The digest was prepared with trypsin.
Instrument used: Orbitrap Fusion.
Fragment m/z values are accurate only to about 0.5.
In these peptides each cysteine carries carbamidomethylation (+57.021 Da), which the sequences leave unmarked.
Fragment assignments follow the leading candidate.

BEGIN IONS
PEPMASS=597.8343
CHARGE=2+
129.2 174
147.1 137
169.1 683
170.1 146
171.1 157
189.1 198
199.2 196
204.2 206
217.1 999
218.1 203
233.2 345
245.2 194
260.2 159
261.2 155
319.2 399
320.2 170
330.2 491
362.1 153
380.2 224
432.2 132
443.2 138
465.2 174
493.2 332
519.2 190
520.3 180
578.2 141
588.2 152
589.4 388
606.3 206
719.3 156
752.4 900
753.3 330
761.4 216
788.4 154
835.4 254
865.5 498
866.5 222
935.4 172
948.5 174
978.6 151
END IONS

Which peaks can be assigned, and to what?
147.1 y1
189.1 a2
199.2 b2-H2O
217.1 b2
260.2 y2
330.2 b3
443.2 b4
588.2 b5-H2O
589.4 y5
606.3 b5
752.4 y6
753.3 y6 M+1
865.5 y7
866.5 y7 M+1
935.4 b8
978.6 y8

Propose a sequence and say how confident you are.
TDIIYSEIIK (very strong)